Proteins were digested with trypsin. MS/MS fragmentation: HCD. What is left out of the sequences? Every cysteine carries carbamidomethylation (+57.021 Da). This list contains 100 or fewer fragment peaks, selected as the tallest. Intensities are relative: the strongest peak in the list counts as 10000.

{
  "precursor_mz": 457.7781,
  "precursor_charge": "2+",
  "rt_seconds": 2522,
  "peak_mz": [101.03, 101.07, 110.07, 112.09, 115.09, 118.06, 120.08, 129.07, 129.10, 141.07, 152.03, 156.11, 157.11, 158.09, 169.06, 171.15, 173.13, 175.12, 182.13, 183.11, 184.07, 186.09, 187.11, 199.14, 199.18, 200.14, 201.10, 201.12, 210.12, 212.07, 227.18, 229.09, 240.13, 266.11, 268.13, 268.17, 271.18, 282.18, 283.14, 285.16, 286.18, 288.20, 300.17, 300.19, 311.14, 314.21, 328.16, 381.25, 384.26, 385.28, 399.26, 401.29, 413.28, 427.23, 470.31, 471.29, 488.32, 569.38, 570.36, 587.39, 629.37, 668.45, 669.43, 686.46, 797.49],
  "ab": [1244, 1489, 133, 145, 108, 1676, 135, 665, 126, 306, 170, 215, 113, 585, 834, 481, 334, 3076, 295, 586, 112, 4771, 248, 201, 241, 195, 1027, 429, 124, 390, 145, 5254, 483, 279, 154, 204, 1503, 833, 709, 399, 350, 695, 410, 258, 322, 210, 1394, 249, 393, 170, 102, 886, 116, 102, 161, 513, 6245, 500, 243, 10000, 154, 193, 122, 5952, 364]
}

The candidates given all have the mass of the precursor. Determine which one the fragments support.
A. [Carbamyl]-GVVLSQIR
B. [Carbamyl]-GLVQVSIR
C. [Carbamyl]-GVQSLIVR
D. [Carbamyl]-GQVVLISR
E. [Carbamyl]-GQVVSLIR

E, sequence [Carbamyl]-GQVVSLIR.

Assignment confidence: 99%
Peak identities: b_1+ at 101.03; Q immonium at 101.07; R-NH3 immonium at 112.09; y_1-H2O+ at 157.11; y_1-NH3+ at 158.09; int VV-CO at 171.15; int SL-CO at 173.13; y_1+ at 175.12; int SL-H2O at 183.11; int VS at 187.11; int VV at 199.14; int LI-CO at 199.18; a_2+ at 201.10; int SL at 201.12; b_2-NH3+ at 212.07; int LI at 227.18; b_2+ at 229.09; int VVS-H2O at 268.17; y_2-NH3+ at 271.18; int VSL-H2O at 282.18; int VVS at 286.18; y_2+ at 288.20; a_3+ at 300.17; int VSL at 300.19; b_3-NH3+ at 311.14; int SLI at 314.21; b_3+ at 328.16; y_3-NH3+ at 384.26; int VVSL at 399.26; y_3+ at 401.29; int VSLI at 413.28; b_4+ at 427.23; y_4-H2O+ at 470.31; y_4-NH3+ at 471.29; y_4+ at 488.32; y_5-H2O+ at 569.38; y_5-NH3+ at 570.36; y_5+ at 587.39; y_6-H2O+ at 668.45; y_6-NH3+ at 669.43; y_6+ at 686.46; y_7-NH3+ at 797.49